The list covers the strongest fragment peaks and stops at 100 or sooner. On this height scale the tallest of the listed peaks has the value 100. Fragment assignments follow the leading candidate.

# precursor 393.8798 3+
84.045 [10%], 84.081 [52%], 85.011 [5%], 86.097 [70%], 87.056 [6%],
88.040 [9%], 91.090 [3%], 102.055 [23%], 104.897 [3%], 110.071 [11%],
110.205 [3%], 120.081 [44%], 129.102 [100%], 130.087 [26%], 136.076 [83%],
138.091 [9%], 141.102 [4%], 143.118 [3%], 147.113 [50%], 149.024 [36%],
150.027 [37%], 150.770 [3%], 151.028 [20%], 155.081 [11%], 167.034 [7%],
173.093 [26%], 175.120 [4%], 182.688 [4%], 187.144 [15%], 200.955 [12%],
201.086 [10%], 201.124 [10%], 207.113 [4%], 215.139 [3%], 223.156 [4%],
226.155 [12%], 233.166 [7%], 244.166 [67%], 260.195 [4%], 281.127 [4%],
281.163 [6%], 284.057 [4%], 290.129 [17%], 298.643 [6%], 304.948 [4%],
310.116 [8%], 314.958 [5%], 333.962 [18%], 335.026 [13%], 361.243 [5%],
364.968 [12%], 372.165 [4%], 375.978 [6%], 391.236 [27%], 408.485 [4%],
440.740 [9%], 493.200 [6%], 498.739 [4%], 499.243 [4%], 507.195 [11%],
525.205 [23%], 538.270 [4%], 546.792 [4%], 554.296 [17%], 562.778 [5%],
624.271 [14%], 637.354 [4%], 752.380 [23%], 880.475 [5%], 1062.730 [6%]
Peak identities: y1 +K 147.11; y2 +I 260.20; y3 +T 361.24; y5 +FE 637.35; y6 +D 752.38; y7 +K 880.48; y7++ 440.74; b2 +AE 201.09; y1-H2O 129.10; y1-NH3 130.09; a2 173.09; Imm-E-H2O 84.05; Imm-K-NH3 84.08; Imm-L/I 86.10; Imm-D 88.04; Imm-E 102.06; Imm-F 120.08
Ranking:
#1 AEVKDFETIK	very high, 99%
Modified residues: none
Chemical formula: C53H86N12O18
Explained intensity: 43%
Cleavages seen: 7 of 9
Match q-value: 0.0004
Protein match: Candidate alpha-L-fucosidase Glycoside hydrolase family 95 (Fjoh_4083, A5FCI4)
Position in protein: 282-291
Protein's organism: Flavobacterium johnsoniae
Measured neutral mass: 1178.618 Da

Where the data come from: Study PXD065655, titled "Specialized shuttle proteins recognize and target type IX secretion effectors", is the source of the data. Derived from Flavobacterium johnsoniae. Sample details: strain: CJ1827 (streptomycin-resistant derivative of ATCC 17061); material: cell lysate; medium: Casitone Yeast Extract (CYE); extract: anti-GFP co-immunoprecipitation after DSSO cross-linking. Cleaved with trypsin. The experiment used Q Exactive Plus as its mass spectrometer. The peak lists were processed by MaxQuant, which moves fragments of known charge to their 1+ m/z.